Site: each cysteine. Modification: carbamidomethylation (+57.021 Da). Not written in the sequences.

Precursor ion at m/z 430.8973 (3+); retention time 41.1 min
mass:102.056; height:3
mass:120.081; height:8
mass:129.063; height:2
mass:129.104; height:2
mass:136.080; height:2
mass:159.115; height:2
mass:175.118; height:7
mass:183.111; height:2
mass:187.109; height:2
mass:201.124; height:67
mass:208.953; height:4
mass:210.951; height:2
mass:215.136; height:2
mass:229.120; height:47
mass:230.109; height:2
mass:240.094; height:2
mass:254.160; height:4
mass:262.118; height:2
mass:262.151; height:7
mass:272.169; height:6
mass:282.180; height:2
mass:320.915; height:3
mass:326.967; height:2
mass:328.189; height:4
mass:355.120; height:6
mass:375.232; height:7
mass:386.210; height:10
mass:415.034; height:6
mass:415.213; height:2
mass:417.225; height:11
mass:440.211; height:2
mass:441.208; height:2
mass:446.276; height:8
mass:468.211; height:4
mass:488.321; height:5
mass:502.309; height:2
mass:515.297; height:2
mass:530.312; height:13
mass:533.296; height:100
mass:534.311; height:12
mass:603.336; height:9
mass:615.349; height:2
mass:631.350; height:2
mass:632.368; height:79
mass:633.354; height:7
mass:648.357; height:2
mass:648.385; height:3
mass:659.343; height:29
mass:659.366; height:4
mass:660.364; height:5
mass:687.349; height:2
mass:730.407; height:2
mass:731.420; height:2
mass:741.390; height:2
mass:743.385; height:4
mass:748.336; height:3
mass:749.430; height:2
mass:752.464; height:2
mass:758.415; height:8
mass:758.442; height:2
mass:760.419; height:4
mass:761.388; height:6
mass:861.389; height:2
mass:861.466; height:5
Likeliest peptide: RPYLEVFNPR (99%)
Calculated mass: 1289.6881 Da
Mass error: -13.9 ppm
Matched intensity: 20%
Bonds covered: 8 of 9
Measured neutral mass: 1289.670 Da
Labelled peaks: b5 (659.343); b4 (530.312); b3 (417.225); y3 (386.210); immonium F (120.081); b6 (758.415); y1 (175.118); y6 (761.388); y2 (272.169); y6-18 (743.385); b2 (254.160); immonium E (102.056); a4 (502.309); a5 (631.350); b6-17 (741.390)

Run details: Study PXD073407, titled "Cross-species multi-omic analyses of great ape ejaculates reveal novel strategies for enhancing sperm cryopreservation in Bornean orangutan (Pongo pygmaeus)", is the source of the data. The study covers Pan troglodytes and Pongo pygmaeus. Experimental condition: material: seminal plasma. Cleavage enzyme: trypsin. Data acquired on Orbitrap Fusion.